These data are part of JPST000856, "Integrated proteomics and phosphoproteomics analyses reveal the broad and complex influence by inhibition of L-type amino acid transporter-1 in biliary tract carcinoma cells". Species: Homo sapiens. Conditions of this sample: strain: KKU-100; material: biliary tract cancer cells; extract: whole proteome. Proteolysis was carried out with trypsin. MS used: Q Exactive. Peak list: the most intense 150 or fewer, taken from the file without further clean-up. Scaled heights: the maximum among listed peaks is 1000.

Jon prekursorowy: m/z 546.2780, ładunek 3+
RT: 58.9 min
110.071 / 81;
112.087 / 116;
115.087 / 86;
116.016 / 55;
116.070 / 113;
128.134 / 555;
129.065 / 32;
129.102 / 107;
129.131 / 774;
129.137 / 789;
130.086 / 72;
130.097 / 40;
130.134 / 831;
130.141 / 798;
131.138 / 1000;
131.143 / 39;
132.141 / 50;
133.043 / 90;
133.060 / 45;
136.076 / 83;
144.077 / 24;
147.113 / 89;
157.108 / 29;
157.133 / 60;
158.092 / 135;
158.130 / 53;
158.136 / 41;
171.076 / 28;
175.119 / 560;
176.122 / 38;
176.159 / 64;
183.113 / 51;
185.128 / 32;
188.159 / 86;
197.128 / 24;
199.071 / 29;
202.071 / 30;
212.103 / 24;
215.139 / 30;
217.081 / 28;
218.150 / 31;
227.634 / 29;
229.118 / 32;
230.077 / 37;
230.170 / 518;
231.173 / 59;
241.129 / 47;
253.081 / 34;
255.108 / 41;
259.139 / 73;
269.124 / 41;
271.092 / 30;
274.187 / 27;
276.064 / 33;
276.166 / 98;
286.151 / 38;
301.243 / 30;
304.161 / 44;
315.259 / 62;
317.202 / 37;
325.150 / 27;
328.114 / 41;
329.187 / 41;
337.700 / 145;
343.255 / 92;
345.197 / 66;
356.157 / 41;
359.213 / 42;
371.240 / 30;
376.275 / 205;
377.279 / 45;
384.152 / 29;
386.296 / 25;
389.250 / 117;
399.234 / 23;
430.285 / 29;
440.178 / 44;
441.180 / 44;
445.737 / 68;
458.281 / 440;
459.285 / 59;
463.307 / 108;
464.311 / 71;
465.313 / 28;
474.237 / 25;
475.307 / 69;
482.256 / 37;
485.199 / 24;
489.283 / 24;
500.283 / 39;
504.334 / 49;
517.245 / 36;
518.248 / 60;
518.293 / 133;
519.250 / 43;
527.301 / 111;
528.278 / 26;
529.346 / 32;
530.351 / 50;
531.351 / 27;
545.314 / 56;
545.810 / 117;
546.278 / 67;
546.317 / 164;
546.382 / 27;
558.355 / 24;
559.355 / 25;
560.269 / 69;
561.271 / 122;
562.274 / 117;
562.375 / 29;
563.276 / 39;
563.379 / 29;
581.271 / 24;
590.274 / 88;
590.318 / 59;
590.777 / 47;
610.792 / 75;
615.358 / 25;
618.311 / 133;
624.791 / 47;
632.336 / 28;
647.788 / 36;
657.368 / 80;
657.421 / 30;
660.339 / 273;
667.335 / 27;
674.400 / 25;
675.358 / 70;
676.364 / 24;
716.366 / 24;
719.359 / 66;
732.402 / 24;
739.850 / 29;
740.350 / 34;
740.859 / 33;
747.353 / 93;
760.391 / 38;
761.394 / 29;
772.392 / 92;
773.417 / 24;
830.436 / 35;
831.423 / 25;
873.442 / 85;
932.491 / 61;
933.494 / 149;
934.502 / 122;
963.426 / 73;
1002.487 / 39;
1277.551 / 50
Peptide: [TMT6plex]-LDC[Carbamidomethyl]ETDREITR
Posterior probability: 0.99
Calculated monoisotopic mass: 1635.8089 Da
Source protein: Ras-related protein Rab-12 (RAB12, Q6IQ22)
Residues: 157-167
Order taken from the database: T5-D6
Peak annotations:
131.138  tag reporter
130.134  tag reporter
130.141  tag reporter
129.137  tag reporter
129.131  tag reporter
175.119  y1
128.134  tag reporter
230.170  cleaved tag
458.281  b2
337.700  y5++
158.092  y1-NH3
518.293  y4
618.311  b3
389.250  y3
112.087  imm. R-NH3
276.166  y2
747.353  b4
343.255  b1
772.392  y6-NH3
133.043  imm. C(cam)
590.274  y9++
873.442  y7-NH3
657.368  y5-NH3
259.139  y2-NH3
963.426  b6
560.269  b7++
445.737  y7++
546.278  precursor+++
719.359  a4
315.259  a1
590.318  a3
459.285  b2 M+1
231.173  cleaved tag M+1
132.141  tag reporter M+1
1277.551  y10-NH3
590.777  y9++ M+1
624.791  b8++
329.187  y5-NH3++
500.283  y4-H2O
131.143  tag reporter
1002.487  y8-NH3
176.122  y1 M+1
647.788  y10++
371.240  y3-H2O
430.285  a2
157.108  y1-H2O
674.400  y5
581.271  y9-H2O++
399.234  REI internal